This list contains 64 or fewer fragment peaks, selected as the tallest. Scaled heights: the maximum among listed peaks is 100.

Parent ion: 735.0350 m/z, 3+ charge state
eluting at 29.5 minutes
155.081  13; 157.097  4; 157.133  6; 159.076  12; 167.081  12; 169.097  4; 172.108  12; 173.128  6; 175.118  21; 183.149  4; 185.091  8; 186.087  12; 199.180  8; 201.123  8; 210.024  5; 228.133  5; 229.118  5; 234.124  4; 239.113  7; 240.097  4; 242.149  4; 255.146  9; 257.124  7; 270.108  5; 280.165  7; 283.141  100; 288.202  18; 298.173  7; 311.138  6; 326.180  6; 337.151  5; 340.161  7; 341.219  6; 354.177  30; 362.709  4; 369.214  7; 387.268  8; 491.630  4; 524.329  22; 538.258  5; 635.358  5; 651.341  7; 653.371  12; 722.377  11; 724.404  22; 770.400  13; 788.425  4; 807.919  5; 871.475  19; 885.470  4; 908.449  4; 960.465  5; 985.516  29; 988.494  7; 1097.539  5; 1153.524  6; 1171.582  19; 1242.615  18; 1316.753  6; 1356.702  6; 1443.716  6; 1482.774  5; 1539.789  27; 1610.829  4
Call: FYPGQAPSLAE[Carbamidomethyl]NFAEHVLR (fairly high)
Modified residues: carbamidomethylation on E11
Elemental formula: C101H147N27O29
Calculated mass: 2202.0858 Da
Precursor error: -1.2 ppm
Backbone bonds with an ion: 13 of 18
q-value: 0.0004
Protein: Mitochondrial chaperone BCS1 (BCS1L, Q9Y276)
Location: 368-386
Measured neutral mass: 2202.083 Da
Labelled peaks: {"a2": 283.141, "int. PGQA": 354.177, "y8": 985.516, "y13": 1539.789, "y4": 524.329, "y6": 724.404, "y1": 175.118, "y9": 1171.582, "y7": 871.475, "y2": 288.202, "y10": 1242.615, "int. PG": 155.081, "y13²⁺": 770.400, "y5": 653.371, "int. GQ": 186.087, "int. PS-H2O": 167.081, "int. PS": 185.091, "int. SL": 201.123, "y3": 387.268, "int. PSL-H2O": 280.165, "int. GQA": 257.124, "int. PSL": 298.173, "int. APSL": 369.214, "int. SL-CO": 173.128, "b2": 311.138, "int. PGQAPS": 538.258, "y5-H2O": 635.358, "int. AP": 169.097, "y6²⁺": 362.709, "int. PS-CO": 157.097, "y14": 1610.829}

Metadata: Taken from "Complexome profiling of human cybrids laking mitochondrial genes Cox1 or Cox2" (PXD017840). The sample originates from Homo sapiens. Experimental condition: run type: fraction series; strain: 143B osteosarcoma-derived cybrid; genotype: lacking mitochondrial MT-CO1 (Cox1); extract: blue-native gel slice, in-gel tryptic digest; fraction: 30. Digestion was done with trypsin. Mass spectrometer Q Exactive, fragmentation HCD.